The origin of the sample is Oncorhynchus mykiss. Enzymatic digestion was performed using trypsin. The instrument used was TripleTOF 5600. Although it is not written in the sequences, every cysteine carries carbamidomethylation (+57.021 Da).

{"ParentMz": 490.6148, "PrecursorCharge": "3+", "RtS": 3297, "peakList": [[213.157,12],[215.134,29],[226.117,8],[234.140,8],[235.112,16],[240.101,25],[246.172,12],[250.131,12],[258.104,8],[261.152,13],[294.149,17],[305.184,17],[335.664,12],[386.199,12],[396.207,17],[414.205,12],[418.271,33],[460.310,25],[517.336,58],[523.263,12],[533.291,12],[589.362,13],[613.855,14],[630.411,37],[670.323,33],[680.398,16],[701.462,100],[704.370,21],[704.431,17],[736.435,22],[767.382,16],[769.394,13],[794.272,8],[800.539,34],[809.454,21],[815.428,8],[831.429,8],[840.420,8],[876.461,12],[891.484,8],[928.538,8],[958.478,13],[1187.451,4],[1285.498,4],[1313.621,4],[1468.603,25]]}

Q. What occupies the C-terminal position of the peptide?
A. Lysine (K)

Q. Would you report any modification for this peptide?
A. The answer is no.

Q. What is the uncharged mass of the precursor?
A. 1468.823 Da [(m/z − 1.00728) × 3].

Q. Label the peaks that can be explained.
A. y3+ +TGK (305.184), y4+ +I (418.271), y5+ +V (517.336), y6+ +I (630.411), y7+ +A (701.462), y8+ +V (800.539), b2+ +EQ (258.104), b4+ +GV (414.205), b6+ +QQ (670.323), b7+ +V (769.394), b8+ +A (840.420), b2-H2O+ (240.101)

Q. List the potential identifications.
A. EQGVQQVAIVITGK
ID confidence: 99%
Alternatives: none found

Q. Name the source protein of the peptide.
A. Collagen type VI alpha 6 chain (A0A8C7NLH4), residues 275 to 288; the same sequence is also encoded elsewhere (other genes: 5).

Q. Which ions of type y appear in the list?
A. y3, y4, y5, y6, y7 and y8.

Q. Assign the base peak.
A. The peak at m/z 701.462 is the ion y7+, which here means the last 7 residues (AIVITGK), charge 1+.

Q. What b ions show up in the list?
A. b2, b4, b6, b7 and b8.